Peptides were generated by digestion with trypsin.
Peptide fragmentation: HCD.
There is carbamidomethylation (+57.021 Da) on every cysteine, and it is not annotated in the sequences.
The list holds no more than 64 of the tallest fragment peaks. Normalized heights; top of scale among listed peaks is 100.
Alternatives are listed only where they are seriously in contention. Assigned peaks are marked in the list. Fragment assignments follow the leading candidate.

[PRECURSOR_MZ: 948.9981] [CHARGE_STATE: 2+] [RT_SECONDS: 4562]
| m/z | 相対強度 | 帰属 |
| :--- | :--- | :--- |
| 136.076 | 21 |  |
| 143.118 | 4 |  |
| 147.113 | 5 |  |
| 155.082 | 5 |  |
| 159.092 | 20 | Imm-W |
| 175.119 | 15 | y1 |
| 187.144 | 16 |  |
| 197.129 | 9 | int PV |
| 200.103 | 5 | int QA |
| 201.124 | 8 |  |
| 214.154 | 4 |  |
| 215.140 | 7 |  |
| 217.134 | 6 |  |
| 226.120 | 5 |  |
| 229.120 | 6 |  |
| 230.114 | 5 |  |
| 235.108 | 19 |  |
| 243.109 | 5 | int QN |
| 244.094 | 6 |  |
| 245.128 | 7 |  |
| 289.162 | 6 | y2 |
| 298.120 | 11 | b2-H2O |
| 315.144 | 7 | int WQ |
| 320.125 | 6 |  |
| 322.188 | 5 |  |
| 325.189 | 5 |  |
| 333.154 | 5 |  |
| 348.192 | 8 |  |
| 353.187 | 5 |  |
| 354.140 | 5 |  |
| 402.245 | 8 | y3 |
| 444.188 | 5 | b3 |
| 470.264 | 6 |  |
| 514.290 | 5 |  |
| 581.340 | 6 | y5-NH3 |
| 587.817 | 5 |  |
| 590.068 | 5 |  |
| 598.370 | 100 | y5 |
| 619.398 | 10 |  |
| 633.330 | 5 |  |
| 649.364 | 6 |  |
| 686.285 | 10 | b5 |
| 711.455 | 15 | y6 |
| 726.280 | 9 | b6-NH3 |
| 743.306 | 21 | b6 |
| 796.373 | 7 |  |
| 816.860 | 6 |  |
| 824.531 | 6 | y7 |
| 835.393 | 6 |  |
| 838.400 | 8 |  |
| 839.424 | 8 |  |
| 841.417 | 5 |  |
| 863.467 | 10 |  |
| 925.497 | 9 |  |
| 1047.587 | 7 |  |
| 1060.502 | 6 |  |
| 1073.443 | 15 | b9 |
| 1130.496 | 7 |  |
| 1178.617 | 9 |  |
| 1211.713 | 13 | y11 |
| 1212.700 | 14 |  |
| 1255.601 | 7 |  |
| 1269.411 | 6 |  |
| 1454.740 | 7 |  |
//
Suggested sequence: [Acetyl]-SWQNQGMQALIPVINR
Confidence: very strong
Modifications: acetylation on the N-terminus; Chemical formula: C83H133N25O24S; Calculated monoisotopic mass: 1895.9676 Da; Precursor error: +7.4 ppm; Matched intensity: 47%; Cleavages seen: 9 of 15; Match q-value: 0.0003; Neutral mass: 1895.982 Da